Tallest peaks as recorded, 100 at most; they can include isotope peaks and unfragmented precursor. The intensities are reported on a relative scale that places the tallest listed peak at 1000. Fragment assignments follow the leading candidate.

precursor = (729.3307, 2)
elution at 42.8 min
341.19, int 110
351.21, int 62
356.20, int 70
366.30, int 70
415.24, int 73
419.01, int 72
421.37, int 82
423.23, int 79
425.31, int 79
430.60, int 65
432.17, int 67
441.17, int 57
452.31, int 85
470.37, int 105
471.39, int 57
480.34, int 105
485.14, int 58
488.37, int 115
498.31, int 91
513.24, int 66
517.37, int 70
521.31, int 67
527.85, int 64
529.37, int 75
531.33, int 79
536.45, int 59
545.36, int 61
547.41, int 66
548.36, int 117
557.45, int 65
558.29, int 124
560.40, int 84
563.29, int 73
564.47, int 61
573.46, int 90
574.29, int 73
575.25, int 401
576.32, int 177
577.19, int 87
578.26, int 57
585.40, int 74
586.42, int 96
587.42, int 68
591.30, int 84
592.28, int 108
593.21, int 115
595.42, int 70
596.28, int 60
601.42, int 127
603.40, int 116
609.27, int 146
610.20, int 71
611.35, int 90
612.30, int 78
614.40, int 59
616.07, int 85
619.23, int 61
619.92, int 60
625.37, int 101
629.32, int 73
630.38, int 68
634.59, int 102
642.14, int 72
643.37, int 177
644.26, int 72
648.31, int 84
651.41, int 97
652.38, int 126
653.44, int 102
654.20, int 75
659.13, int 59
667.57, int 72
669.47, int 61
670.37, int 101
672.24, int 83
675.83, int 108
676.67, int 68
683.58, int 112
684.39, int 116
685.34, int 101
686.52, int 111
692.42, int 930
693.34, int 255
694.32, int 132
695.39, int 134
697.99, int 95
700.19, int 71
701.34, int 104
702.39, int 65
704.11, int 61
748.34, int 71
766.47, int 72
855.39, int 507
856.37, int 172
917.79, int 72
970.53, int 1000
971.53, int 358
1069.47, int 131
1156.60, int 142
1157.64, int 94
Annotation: y8 = 970.53 | y6 = 692.42 | y7 = 855.39 | y8 isotope = 971.53 | y6 isotope = 693.34 | y11++ = 643.37 | y7 isotope = 856.37 | y10 = 1156.60 | y9 = 1069.47 | b6 = 603.40 | b5 = 488.37 | y4 = 480.34 | b5-H2O = 470.37 | y10 isotope = 1157.64 | b6-H2O = 585.40 | b7 = 766.47 | b7-H2O = 748.34 | y5 = 595.42
Assignment: TAESVDYPDFASR
Certainty: 99%
Modifications: none | Molecular formula: C63H92N16O24 | From protein: Ribose 5-phosphate isomerase (TCDM_14453, V5DCW6) | Species: Trypanosoma cruzi | Observed mass: 1456.647 Da

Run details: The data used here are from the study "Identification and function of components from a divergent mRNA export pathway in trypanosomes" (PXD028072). This sample is of Trypanosoma cruzi Dm28c origin. The sample: strain: Dm28c; genotype: wild type. The digesting enzyme was trypsin. Spectra were acquired on LTQ Orbitrap XL ETD. Fragment tolerance: 0.5 m/z.